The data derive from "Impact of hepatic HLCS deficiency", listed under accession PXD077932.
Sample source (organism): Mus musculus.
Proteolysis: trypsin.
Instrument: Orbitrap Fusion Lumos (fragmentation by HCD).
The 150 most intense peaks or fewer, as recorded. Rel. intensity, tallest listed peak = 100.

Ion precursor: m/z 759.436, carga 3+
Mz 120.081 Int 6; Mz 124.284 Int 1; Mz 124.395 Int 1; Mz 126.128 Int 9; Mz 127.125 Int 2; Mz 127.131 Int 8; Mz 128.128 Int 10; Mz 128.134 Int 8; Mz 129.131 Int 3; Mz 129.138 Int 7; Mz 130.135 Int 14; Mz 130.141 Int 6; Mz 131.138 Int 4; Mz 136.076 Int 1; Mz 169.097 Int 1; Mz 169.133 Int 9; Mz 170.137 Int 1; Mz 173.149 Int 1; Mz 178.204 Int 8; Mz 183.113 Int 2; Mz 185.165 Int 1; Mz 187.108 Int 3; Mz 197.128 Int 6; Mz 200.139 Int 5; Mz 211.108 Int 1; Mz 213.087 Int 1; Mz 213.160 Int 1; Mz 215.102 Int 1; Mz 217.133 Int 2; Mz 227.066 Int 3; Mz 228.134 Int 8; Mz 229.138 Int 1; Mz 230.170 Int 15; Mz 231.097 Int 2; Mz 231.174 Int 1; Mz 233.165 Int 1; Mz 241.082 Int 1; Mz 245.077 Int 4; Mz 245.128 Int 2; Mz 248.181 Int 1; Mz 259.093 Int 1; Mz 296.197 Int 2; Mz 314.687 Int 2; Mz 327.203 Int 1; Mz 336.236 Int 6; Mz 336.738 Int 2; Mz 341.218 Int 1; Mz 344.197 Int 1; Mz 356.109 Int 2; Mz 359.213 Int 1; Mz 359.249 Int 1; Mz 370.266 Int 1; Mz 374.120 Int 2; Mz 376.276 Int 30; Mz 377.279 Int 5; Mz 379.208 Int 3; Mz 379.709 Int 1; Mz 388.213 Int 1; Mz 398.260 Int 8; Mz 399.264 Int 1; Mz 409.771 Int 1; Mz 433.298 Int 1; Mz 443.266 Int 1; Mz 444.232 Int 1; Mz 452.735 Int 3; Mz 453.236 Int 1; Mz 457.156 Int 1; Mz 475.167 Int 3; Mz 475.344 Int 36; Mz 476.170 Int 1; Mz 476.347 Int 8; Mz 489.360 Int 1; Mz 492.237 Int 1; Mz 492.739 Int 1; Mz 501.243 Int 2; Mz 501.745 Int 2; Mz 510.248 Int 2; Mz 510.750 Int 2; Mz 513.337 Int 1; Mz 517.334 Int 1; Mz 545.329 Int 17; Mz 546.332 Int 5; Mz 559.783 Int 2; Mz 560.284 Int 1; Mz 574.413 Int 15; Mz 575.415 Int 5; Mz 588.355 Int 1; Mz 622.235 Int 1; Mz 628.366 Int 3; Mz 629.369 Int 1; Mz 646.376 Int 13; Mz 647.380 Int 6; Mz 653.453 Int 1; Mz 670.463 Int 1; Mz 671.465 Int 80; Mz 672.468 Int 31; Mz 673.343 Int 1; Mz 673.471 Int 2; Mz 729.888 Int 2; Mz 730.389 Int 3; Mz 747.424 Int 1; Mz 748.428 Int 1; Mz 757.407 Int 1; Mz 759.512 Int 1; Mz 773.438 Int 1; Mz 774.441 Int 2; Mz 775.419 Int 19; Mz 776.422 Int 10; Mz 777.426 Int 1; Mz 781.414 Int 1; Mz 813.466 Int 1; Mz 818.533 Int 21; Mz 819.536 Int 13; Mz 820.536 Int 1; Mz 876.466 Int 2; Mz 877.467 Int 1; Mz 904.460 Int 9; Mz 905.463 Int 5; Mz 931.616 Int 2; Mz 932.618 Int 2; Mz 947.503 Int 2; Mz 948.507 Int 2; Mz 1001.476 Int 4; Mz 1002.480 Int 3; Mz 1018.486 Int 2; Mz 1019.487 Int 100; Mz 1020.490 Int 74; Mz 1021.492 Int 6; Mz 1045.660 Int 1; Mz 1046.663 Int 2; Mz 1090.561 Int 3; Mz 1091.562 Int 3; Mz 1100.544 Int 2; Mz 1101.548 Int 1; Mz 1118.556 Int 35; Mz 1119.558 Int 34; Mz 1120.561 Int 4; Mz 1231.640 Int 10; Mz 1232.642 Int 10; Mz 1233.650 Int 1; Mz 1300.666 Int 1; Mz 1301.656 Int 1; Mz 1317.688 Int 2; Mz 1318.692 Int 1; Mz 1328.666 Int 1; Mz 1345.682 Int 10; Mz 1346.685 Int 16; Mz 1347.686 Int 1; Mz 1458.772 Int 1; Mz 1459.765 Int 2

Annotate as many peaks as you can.
376.276 y1; 475.344 y2; 574.413 y3; 671.465 y4; 336.236 y4++; 818.533 y5; 409.771 y5++; 931.616 y6; 1045.660 y7; 398.260 b2; 545.329 b3; 646.376 b4; 775.419 b5; 904.460 b6; 1019.487 b7; 1118.556 b8; 1231.640 b9; 1345.682 b10; 1458.772 b11; 359.249 y1-NH3; 653.453 y4-H2O; 628.366 b4-H2O; 757.407 b5-H2O; 1001.476 b7-H2O; 1100.544 b8-H2O; 1328.666 b10-NH3; 370.266 a2; 517.334 a3; 747.424 a5; 876.466 a6; 1090.561 a8; 1317.688 a10; 169.133 int. PV-CO; 185.165 int. VL-CO; 187.108 int. DV-CO; 197.128 int. PV; 200.139 int. LN-CO; 213.087 int. TE-H2O; 213.160 int. VL; 215.102 int. DV; 217.133 int. FP-CO; 227.066 int. ED-H2O; 228.134 int. LN; 231.097 int. TE; 241.082 int. EE-H2O; 245.077 int. ED; 245.128 int. FP; 259.093 int. EE; 296.197 int. PVV; 327.203 int. VLN; 341.218 int. LNI; 344.197 int. FPV; 356.109 int. EED-H2O; 374.120 int. EED; 443.266 int. FPVV; 475.167 int. TEED; 120.081 imm F; 230.170 whole tag; 126.128 reporter; 127.125 reporter; 127.131 reporter; 128.128 reporter; 128.134 reporter; 129.131 reporter; 129.138 reporter; 130.135 reporter; 130.141 reporter; 131.138 reporter; 170.137 int. PV-CO isotope; 229.138 int. LN isotope; 231.174 whole tag isotope; 336.738 y4++ isotope; 377.279 y1 isotope; 399.264 b2 isotope; 476.170 int. TEED isotope; 476.347 y2 isotope; 546.332 b3 isotope; 575.415 y3 isotope; 629.369 b4-H2O isotope; 647.380 b4 isotope; 672.468 y4 isotope; 673.471 y4 2nd isotope; 748.428 a5 isotope; 776.422 b5 isotope; 777.426 b5 2nd isotope; 819.536 y5 isotope; 820.536 y5 2nd isotope; 877.467 a6 isotope; 905.463 b6 isotope; 932.618 y6 isotope; 1002.480 b7-H2O isotope; 1020.490 b7 isotope; 1021.492 b7 2nd isotope; 1091.562 a8 isotope; 1101.548 b8-H2O isotope; 1119.558 b8 isotope; 1120.561 b8 2nd isotope; 1232.642 b9 isotope; 1233.650 b9 2nd isotope; 1318.692 a10 isotope; 1346.685 b10 isotope; 1347.686 b10 2nd isotope

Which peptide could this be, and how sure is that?
[+229.1629]-PAFTEEDVLNIFPVVK[+229.1629] [99%]

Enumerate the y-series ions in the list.
y1, y2, y3, y4, y5, y6 and y7.

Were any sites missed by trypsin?
It has none.

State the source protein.
Clustered mitochondria protein homolog (Cluh, Q5SW19), residues 956 to 971.

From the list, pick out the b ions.
b2, b3, b4, b5, b6, b7, b8, b9, b10 and b11.